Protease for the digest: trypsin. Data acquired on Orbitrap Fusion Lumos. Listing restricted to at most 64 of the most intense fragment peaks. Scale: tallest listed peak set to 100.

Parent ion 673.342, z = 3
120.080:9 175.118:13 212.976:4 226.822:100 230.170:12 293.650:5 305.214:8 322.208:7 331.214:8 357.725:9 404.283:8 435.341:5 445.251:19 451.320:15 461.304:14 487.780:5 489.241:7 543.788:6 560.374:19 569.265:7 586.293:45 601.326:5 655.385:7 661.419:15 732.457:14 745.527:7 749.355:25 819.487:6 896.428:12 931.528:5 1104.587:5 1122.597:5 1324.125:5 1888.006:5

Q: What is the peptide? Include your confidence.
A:
* [TMTpro]-VGVTASSDTFYPGQER (very strong)

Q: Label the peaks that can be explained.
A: 175.118: y1, 489.241: y4, 586.293: y5, 293.650: y5++, 749.355: y6, 896.428: y7, 404.283: b1, 461.304: b2, 560.374: b3, 661.419: b4, 732.457: b5, 819.487: b6, 1122.597: b9, 569.265: y5-NH3, 1104.587: b9-H2O, 120.080: immonium F, 305.214: tag ion

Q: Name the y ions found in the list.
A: y1, y4, y5, y6 and y7.

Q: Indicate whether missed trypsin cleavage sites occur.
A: No.

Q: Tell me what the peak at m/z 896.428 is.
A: You are looking at y7 at m/z 896.428, which corresponds to the last 7 residues (FYPGQER), charge 1+.